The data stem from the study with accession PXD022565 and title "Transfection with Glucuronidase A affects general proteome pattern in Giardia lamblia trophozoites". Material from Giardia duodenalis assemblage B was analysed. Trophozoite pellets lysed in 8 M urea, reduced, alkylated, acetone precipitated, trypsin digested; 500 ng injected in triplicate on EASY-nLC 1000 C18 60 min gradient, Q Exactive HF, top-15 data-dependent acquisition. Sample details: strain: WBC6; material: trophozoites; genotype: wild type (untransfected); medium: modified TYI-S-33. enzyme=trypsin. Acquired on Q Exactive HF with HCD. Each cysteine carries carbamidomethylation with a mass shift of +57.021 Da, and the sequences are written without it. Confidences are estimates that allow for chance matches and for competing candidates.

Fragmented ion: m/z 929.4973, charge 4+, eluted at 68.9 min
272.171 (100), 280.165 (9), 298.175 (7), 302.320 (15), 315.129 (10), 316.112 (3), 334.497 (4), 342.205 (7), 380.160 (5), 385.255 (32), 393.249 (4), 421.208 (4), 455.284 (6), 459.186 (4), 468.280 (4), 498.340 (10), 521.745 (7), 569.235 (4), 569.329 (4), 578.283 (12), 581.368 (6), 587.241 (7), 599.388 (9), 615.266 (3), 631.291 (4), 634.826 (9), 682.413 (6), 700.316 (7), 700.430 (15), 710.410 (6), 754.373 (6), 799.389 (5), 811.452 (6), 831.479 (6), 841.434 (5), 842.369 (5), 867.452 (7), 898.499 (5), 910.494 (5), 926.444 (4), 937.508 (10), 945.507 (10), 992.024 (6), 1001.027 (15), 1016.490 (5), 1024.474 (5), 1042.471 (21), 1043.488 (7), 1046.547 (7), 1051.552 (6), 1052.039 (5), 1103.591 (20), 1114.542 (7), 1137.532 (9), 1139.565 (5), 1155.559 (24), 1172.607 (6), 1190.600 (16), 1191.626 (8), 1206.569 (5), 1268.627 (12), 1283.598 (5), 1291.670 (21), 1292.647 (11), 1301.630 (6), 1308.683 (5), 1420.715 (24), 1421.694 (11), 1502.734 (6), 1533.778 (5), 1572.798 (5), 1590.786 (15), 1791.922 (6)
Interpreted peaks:
272.17,y2
385.26,y3
1155.56,b12
1420.72,y13
1042.47,b11
1291.67,y12
1103.59,y10
1190.60,y11
700.43,y6
1590.79,y15
1268.63,b13
945.51,y8
315.13,b3
498.34,y4
599.39,y5
1137.53,b12-H2O
587.24,b7
342.21,y6-NH3²⁺
700.32,b8
1046.55,y9
455.28,internal DILL
1172.61,y11-H2O
682.41,y6-H2O
1791.92,b18-H2O
581.37,y5-H2O
831.48,y7
1024.47,b11-H2O
1572.80,y15-H2O
1533.78,y14
569.24,b7-H2O
459.19,b5
Top hit: DQAGSGAINDILLLDVTP[Oxidation]LSLGIETSGTNMTTLIPR with an M+2 precursor
Confidence in the match: 90%
Modifications: oxidation on P18 | Monoisotopic mass: 3711.9241 Da | Matched intensity: 62% | Bond coverage: 21 of 35 | Precursor neutral mass: 3713.960 Da (M+2 peak)